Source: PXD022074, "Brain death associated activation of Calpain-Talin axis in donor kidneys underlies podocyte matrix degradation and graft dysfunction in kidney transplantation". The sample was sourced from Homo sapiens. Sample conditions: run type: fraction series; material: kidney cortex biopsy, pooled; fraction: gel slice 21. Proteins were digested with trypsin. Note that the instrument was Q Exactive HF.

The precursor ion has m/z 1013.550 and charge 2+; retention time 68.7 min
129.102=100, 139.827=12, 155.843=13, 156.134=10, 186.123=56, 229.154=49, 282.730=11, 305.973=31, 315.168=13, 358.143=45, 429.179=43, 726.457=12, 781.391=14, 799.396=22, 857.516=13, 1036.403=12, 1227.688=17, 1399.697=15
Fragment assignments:
229.154: y2
315.168: int(EGK)
358.143: b3
429.179: b4
781.391: b7-H2O
799.396: b7
1227.688: y13
Ranked matches:
- C(pyrocam)TLAEKLGGSAVISLEGKPL | uncertain
Measured neutral mass: 2025.085 Da